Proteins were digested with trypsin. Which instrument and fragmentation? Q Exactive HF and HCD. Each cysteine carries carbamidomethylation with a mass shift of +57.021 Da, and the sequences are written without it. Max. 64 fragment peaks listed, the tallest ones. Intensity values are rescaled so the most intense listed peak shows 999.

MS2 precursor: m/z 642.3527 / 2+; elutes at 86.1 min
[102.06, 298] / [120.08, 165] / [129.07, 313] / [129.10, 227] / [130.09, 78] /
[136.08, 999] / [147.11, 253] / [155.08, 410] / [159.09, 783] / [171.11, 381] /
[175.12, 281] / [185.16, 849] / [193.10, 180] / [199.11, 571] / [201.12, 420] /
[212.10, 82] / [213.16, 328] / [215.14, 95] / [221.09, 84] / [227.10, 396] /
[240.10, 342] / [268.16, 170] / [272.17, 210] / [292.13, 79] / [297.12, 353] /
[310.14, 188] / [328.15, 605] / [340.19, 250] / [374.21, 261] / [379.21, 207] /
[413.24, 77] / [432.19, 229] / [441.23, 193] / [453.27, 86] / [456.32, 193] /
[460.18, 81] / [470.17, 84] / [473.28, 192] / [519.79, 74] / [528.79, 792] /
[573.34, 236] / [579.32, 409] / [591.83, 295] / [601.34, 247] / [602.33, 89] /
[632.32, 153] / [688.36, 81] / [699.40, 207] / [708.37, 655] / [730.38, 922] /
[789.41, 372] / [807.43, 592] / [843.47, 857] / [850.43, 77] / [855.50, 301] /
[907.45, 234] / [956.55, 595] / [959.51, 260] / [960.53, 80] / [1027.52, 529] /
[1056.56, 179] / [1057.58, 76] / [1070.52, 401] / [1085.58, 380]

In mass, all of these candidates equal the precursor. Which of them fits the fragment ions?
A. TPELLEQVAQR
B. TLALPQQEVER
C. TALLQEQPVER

A, peptide TPELLEQVAQR. Matched b and y ions by option: 11 for A, 3 for B and 2 for C.

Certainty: secure, 99%
Ions assigned: y1 175.12, y3 374.21, y4 473.28, y5 601.34, y6 730.38, y7 843.47, y8 956.55, y10++ 591.83, b2 199.11, b3 328.15, b4 441.23, b3-H2O 310.14, a2 171.11, a4 413.24, int PEL 340.19, int PELL 453.27, E immonium 102.06